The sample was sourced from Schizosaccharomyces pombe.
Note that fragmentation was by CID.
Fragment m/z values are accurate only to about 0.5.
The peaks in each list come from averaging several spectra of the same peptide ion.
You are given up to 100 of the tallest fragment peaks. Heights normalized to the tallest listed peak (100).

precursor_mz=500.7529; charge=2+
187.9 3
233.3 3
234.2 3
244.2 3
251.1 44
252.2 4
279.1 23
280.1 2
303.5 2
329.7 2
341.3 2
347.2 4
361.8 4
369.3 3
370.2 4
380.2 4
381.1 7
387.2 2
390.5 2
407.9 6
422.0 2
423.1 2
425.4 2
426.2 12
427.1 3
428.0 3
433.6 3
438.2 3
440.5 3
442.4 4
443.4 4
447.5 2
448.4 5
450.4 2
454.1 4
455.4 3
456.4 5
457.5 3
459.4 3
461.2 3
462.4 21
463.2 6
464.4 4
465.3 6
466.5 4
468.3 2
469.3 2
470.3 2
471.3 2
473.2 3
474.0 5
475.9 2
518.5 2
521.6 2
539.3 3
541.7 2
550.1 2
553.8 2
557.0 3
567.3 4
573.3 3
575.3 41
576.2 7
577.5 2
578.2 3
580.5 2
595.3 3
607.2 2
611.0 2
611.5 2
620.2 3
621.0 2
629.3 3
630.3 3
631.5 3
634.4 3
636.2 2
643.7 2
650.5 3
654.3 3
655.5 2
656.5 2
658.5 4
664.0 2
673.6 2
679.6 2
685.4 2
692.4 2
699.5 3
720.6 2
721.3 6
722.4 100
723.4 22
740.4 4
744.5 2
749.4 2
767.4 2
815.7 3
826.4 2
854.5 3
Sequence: DYFIDLSK (very high)
Backbone bonds with an ion: 5 of 7
Protein's organism: Schizosaccharomyces pombe
Peak annotations: 722.4 -> y6 | 251.1 -> a2 | 575.3 -> y5 | 279.1 -> b2 | 723.4 -> y6 isotope | 462.4 -> y4 | 426.2 -> b3 | 576.2 -> y5 isotope | 463.2 -> y4 isotope | 347.2 -> y3 | 539.3 -> b4 | 427.1 -> b3 isotope | 654.3 -> b5 | 749.4 -> b6-H2O | 767.4 -> b6